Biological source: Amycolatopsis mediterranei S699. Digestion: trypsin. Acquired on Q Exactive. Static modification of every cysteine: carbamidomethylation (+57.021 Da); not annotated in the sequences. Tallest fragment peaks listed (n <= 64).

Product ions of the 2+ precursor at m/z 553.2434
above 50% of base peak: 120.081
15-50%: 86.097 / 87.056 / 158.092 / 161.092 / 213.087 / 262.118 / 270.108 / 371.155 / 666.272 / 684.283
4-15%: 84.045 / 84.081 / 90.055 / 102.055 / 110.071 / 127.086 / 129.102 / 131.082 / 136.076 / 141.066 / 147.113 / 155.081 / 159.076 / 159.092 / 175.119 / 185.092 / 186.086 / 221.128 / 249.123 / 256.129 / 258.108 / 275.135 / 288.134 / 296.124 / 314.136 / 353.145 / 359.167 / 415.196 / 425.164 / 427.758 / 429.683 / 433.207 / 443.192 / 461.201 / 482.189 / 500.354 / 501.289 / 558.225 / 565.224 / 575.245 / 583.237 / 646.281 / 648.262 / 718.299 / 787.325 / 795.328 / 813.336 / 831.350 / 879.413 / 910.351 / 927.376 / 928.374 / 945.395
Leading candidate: TGPDPDTFNAA
Estimated confidence: 0.99
Elemental formula: C47H68N12O19
Calculated monoisotopic mass: 1104.4724 Da
Mass error: -0.1 ppm
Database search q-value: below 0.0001
Protein match: Oxidoreductase (RAM_34775, A0A9R0P331)
Residues: 267-277
Organism: Amycolatopsis mediterranei
Stretches of unproven order: T1-G2, P5-D6
Interpreted peaks:
87.056: imm(N)
90.055: y1
120.081: imm(F)
127.086: internal GP-CO
131.082: a2
141.066: b2-H2O
155.081: internal GP
158.092: internal NA-CO
159.076: b2
161.092: y2
185.092: internal PD-CO
186.086: internal NA
213.087: internal PD
221.128: internal TF-CO
249.123: internal TF
256.129: b3
258.108: y3-NH3
262.118: internal FN
270.108: internal GPD
275.135: y3
296.124: internal PDT-H2O
314.136: internal PDT
353.145: b4-H2O
371.155: b4
425.164: internal PDPD
461.201: internal PDTF
565.224: b6-H2O
575.245: internal PDTFN
583.237: b6
646.281: internal PDTFNA
666.272: b7-H2O
684.283: b7
718.299: y7-NH3
813.336: b8-H2O
831.350: b8
927.376: b9-H2O
928.374: b9-NH3
945.395: b9